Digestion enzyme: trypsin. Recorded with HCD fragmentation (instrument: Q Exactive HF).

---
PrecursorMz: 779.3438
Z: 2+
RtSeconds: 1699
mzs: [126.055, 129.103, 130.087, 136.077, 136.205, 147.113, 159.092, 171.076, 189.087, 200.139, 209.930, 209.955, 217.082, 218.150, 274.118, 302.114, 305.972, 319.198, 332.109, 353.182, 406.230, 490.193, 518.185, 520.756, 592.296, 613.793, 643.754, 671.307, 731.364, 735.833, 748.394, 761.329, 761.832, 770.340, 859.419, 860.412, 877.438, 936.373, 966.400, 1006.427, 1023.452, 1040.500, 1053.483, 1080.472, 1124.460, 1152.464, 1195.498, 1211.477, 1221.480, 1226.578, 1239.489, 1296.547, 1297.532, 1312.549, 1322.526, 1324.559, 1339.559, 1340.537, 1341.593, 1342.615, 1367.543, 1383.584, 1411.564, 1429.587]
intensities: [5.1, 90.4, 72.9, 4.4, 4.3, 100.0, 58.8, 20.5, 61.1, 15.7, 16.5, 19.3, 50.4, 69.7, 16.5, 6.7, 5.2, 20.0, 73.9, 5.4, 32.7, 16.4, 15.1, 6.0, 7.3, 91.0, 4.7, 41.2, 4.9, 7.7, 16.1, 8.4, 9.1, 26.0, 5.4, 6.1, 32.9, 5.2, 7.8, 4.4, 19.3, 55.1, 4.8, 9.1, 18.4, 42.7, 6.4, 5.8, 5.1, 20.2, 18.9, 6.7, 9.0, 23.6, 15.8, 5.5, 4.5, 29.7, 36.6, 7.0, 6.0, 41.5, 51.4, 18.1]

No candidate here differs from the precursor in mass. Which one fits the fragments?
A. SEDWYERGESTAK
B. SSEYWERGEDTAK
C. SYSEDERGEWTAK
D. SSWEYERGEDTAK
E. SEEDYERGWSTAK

A - SEDWYERGESTAK. Matched ions (b and y): 22 for A, 8 for B, 7 for C, 9 for D and 12 for E.

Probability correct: 0.99
Fragment assignments:
147.113: y1
613.793: y10^2
129.103: y1-H2O
332.109: b3
130.087: y1-NH3
218.150: y2
189.087: a2
159.092: Imm-W
1040.500: y9
1411.564: b12
217.082: b2
1152.464: b9
1383.584: a12
671.307: y11^2
1341.593: y11
877.438: y8
406.230: y4
1340.537: b11
770.340: prec-H2O^2
1312.549: a11
1226.578: y10
319.198: y3
1239.489: b10
1124.460: a9
274.118: int DW-CO
490.193: a4
748.394: y7
1322.526: b11-H2O
200.139: y2-H2O
518.185: b4
966.400: b7
735.833: y12^2
592.296: y6
302.114: int DW
860.412: y8-NH3
520.756: y9^2
859.419: y8-H2O
1221.480: b10-H2O
731.364: y7-NH3
136.077: Imm-Y